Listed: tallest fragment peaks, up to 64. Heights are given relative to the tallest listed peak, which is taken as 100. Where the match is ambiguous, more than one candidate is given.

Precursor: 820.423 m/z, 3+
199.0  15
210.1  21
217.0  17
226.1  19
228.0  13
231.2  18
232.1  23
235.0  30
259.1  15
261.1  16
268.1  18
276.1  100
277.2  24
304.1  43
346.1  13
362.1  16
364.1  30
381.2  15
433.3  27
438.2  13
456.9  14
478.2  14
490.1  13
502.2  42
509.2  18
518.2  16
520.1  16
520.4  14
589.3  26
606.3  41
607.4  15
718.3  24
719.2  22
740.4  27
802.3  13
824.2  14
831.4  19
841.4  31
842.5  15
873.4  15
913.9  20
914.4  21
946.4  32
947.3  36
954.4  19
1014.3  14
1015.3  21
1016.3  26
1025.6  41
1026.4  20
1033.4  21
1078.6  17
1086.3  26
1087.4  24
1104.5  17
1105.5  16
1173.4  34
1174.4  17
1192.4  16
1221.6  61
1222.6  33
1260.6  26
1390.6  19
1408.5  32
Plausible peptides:
- [Carbamidomethyl]-VFESLPHENKPVALTSYQTNK (prob. 70%)
Measured neutral mass: 2458.247 Da
Marked peaks: [(261.1, "y2"), (276.1, "a2"), (304.1, "b2"), (362.1, "y3"), (433.3, "b3"), (490.1, "y4"), (502.2, "b4-H2O"), (718.3, "b12^2+"), (740.4, "y6"), (841.4, "y7"), (842.5, "y7 iso1"), (914.4, "y16^2+"), (954.4, "y8"), (1014.3, "y18^2+"), (1025.6, "y9"), (1078.6, "y19^2+"), (1221.6, "y11"), (1222.6, "y11 iso1")]

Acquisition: The digestion used trypsin. Fragmentation method: HCD. Fragment masses are of low resolution, good to about 0.5 m/z.